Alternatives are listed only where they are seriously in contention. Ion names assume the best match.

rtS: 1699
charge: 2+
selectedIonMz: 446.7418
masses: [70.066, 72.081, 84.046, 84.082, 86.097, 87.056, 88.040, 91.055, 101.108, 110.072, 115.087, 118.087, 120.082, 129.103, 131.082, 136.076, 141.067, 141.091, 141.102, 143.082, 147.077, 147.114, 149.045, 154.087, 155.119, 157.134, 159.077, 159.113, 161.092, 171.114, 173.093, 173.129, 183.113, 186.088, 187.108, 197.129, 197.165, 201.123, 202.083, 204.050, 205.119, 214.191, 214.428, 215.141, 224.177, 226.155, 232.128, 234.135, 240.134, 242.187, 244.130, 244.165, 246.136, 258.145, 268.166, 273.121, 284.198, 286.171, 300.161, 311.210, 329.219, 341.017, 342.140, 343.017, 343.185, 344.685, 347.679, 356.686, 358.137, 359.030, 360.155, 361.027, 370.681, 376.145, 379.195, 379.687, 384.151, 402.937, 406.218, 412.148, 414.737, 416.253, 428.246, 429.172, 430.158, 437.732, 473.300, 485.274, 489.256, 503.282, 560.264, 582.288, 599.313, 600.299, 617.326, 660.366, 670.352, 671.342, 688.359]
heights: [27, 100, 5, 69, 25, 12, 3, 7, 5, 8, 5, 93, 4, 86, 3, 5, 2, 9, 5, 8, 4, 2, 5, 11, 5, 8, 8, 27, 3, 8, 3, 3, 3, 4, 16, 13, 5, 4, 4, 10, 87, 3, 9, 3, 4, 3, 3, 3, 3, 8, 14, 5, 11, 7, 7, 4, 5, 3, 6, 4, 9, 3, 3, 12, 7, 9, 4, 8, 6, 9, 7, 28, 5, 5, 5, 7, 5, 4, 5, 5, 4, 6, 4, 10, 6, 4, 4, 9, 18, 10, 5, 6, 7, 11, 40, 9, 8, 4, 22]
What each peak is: 118.087 -> y1 +V, 205.119 -> y2 +S, 242.187 -> b2 +KL, 329.219 -> b3 +S, 416.253 -> b4 +S, 503.282 -> b5 +S, 617.326 -> b6 +N, 688.359 -> b7 +A, 344.685 -> b7^2+, 187.108 -> y2-H2O, 258.145 -> y3-H2O, 224.177 -> b2-H2O, 311.210 -> b3-H2O, 485.274 -> b5-H2O, 599.313 -> b6-H2O, 600.299 -> b6-NH3, 300.161 -> b6-H2O^2+, 670.352 -> b7-H2O, 671.342 -> b7-NH3, 379.195 -> b8-H2O^2+, 379.687 -> b8-NH3^2+, 101.108 -> a1, 214.191 -> a2, 660.366 -> a7, 437.732 -> prec-H2O^2+, 131.082 -> internal AS-CO, 141.067 -> internal AS-H2O, 159.077 -> internal AS, 173.129 -> internal LS-CO, 183.113 -> internal LS-H2O, 186.088 -> internal NA, 201.123 -> internal LS, 202.083 -> internal SN, 273.121 -> internal SNA, 360.155 -> internal SSNA, 376.145 -> internal SSSN, 72.081 -> imm. V, 84.082 -> imm. K-NH3, 86.097 -> imm. L/I, 87.056 -> imm. N
Shortlist:
#1 KLSSSNASV 99%
Modified residues: none | Monoisotopic mass: 891.4662 Da | Share of listed intensity explained: 56% | Cleavages seen: 7 of 8 | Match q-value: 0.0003 | Organism: Homo sapiens | Precursor neutral mass: 891.469 Da | Residues whose order the peaks leave open: K1-L2

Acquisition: The sample was taken from Homo sapiens. Sample conditions: extract: MHC class I immunoprecipitated peptides. Note that the peptides were measured with no protease digestion. Instrument used: orbitrap.